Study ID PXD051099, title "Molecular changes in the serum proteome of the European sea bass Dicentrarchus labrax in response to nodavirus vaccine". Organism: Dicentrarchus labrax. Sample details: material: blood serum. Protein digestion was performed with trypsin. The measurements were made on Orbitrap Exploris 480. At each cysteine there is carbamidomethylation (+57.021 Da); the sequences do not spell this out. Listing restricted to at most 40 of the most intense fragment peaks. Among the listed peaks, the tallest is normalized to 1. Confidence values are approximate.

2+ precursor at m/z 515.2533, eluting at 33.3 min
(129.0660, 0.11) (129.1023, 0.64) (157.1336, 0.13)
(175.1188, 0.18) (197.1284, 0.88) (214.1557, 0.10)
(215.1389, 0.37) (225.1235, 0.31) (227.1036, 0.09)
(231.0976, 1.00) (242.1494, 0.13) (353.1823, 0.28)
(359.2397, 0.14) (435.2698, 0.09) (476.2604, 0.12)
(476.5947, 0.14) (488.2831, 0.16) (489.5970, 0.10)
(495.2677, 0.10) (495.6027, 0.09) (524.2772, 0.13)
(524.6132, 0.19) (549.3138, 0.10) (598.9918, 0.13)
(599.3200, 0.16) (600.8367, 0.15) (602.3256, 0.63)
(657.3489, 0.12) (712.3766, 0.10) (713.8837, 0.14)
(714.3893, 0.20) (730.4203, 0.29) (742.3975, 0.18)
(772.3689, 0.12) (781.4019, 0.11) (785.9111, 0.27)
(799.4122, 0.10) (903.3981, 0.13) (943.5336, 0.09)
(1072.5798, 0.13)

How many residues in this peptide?
9 amino acid residues.

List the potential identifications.
1. AILHNYSPD: confident, 98%

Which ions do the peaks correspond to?
157.1336 a2
231.0976 y2
435.2698 b4
549.3138 b5
712.3766 b6
781.4019 b7-H2O
799.4122 b7